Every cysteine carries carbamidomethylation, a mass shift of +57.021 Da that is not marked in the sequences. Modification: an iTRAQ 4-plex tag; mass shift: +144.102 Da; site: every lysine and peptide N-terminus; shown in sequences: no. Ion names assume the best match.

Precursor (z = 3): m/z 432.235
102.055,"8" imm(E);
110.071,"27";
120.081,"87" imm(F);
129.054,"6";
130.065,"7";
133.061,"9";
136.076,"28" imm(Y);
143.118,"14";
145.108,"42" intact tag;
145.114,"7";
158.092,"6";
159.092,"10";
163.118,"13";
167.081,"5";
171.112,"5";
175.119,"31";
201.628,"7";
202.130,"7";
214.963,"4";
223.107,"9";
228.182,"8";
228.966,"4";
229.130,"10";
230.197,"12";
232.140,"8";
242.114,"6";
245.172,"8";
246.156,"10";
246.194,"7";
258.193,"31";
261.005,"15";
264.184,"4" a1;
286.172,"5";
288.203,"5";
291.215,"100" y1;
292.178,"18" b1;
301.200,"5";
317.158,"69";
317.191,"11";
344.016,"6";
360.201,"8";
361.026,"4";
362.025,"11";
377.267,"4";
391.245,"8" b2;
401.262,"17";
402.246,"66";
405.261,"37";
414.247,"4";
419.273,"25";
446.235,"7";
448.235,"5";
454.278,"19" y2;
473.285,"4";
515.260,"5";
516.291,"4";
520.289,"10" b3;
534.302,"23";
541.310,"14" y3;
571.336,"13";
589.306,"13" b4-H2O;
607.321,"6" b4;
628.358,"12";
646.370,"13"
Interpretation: FVESFSYK
How sure: firm, 99%
Modified residues: only the fixed ones | Formula: C57[13C]6H91N11[15N]2O16 | Theoretical neutral mass: 1293.6849 Da | Bonds covered: 7 of 7 | Species: Mus musculus | Precursor neutral mass: 1293.683 Da | Order taken from the database: none

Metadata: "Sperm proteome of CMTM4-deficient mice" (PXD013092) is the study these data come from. Derived from Mus musculus. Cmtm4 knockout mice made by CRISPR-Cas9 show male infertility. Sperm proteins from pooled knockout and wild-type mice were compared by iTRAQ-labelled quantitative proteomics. Sample details: material: sperm; itraq mix: Cmtm4 knockout and wild type. Protease: trypsin. Measured on Q Exactive.